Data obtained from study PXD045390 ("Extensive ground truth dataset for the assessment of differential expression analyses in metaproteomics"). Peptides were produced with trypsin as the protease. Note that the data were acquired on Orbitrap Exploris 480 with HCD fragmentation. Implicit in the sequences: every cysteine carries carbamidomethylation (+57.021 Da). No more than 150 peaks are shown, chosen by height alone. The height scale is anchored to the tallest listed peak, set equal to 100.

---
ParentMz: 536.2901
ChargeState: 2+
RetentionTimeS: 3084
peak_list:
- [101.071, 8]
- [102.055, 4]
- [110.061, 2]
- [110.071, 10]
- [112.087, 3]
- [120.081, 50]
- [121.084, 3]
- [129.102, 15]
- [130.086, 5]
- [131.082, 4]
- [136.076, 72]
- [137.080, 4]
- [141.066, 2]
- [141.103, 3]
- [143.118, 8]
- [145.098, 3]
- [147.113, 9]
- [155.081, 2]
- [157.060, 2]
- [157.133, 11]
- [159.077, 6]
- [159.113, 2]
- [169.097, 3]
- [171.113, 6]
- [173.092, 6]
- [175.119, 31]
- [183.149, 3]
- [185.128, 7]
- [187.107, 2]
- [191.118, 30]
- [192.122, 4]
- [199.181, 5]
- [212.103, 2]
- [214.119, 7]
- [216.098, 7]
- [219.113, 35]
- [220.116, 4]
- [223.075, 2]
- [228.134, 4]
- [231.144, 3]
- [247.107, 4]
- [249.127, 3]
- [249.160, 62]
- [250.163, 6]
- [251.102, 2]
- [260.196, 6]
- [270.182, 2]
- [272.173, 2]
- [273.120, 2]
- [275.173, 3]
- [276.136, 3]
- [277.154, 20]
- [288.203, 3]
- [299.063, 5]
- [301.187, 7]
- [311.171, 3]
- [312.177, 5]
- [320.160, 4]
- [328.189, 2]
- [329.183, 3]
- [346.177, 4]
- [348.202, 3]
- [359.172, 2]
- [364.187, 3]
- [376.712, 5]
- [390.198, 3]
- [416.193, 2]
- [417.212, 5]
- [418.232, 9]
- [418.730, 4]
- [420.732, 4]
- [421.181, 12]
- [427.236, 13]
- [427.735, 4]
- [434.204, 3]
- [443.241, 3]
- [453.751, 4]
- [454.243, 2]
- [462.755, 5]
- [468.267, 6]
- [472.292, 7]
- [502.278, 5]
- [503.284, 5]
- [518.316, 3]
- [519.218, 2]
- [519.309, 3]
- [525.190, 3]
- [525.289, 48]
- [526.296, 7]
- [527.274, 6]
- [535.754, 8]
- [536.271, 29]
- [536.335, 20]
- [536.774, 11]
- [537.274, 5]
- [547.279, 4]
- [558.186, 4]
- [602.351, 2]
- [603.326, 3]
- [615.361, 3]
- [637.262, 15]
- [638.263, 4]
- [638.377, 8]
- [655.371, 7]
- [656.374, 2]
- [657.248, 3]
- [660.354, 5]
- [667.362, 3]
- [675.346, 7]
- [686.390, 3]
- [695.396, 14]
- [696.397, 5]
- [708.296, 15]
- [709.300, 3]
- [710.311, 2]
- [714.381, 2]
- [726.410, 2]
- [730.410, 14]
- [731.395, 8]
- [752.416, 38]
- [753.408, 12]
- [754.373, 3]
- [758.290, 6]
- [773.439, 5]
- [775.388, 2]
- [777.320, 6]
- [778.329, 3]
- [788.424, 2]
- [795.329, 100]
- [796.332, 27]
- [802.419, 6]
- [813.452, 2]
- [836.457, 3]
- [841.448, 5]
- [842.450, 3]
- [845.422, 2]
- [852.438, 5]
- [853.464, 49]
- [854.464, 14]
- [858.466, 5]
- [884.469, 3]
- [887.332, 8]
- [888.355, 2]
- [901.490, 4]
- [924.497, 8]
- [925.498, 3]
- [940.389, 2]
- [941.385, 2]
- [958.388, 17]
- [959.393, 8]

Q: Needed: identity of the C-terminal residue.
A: Arginine [R].

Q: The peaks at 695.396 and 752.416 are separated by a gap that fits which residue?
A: The gap is 57.020, which matches glycine (G), residue mass 57.021.

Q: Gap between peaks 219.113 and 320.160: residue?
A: The residue matching the gap of 101.047 is threonine (T), residue mass 101.048.

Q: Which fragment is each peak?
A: {"175.12": "y1 +R", "312.18": "y2 +H", "468.27": "y4 +GV", "525.29": "y5 +G", "638.38": "y6 +I", "695.40": "y7 +G", "348.20": "y7²⁺", "752.42": "y8 +G", "376.71": "y8²⁺", "853.46": "y9 +T", "427.24": "y9²⁺", "924.50": "y10 +A", "462.76": "y10²⁺", "219.11": "b2 +FA", "320.16": "b3 +T", "434.20": "b5 +GG", "418.23": "y9-H2O²⁺", "453.75": "y10-H2O²⁺", "454.24": "y10-NH3²⁺", "359.17": "b4-H2O", "416.19": "b5-H2O", "191.12": "a2", "214.12": "int. GGV", "216.10": "int. TGG", "228.13": "int. GGI", "329.18": "int. TGGI", "110.07": "imm H", "112.09": "imm R-NH3", "120.08": "imm F", "121.08": "imm F 13C", "192.12": "a2 13C", "220.12": "b2 13C", "418.73": "y9-H2O²⁺ 13C", "427.74": "y9²⁺ 13C", "526.30": "y5 13C", "696.40": "y7 13C", "854.46": "y9 13C", "925.50": "y10 13C"}

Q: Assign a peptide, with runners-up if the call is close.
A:
  FATGGIGGVHR: 0.99

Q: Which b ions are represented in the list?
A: b2, b3 and b5.

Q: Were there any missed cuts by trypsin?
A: Zero.